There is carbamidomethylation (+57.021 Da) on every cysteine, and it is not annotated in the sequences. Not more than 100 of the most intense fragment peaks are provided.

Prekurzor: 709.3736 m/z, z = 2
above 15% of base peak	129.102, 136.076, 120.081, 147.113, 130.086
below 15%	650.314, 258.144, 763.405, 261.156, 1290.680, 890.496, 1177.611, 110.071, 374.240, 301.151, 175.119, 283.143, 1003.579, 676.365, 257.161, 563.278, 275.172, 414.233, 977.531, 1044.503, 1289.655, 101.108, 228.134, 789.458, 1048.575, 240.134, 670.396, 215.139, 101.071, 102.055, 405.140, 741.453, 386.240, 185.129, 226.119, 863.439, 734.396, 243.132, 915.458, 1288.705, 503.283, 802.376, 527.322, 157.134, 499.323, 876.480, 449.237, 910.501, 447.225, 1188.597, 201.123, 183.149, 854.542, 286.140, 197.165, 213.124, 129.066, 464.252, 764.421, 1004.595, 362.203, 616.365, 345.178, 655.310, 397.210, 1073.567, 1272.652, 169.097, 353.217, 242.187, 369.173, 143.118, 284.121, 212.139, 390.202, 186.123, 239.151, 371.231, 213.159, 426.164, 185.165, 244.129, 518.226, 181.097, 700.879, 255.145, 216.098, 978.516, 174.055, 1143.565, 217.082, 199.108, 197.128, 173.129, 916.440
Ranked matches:
- KTDYFFLEVQK [very strong]
Formula: C68H100N14O19; Calculated monoisotopic mass: 1416.7289 Da; Mass error: +2.6 ppm; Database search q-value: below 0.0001; Protein match: Zinc finger ZZ-type and EF-hand domain-containing protein 1 (ZZEF1, O43149); Residues: 2491-2501; Measured neutral mass: 1416.733 Da; Order not fixed by the main ion series: none
What each peak is: immonium Q = 101.071, a1 = 101.108, immonium E = 102.055, immonium F = 120.081, y1-H2O = 129.102, y1-NH3 = 130.086, immonium Y = 136.076, y1 = 147.113, b2-H2O = 212.139, b2-NH3 = 213.124, y2-H2O = 257.161, y2-NH3 = 258.144, y2 = 275.172, b3 = 345.178, y3 = 374.240, internal FLE = 390.202, internal DYF = 426.164, y4 = 503.283, b9-H2O²⁺ = 563.278, y5 = 616.365, b5 = 655.310, b6 = 802.376, y7 = 910.501, b7 = 915.458, b8 = 1044.503, y8 = 1073.567, b9 = 1143.565, y9 = 1188.597, y10 = 1289.655
Looks chimeric with: KGDILTLLNSTNK/2 at m/z 708.91, with b2 = 186.123, y2 = 261.156, b3 = 301.151, y3 = 362.203, b4 = 414.233, y4 = 449.237, b5 = 527.322, y6 = 676.365, b7 = 741.453, y8 = 890.496, y9 = 1003.579, y12 = 1288.705

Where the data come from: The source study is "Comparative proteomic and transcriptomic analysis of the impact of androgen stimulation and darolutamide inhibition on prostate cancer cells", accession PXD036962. Species of origin: Homo sapiens. Recorded for this sample: strain: VCaP; material: prostate cancer cell line. Protease used: trypsin. MS instrument: Q Exactive Plus | fragmentation: HCD.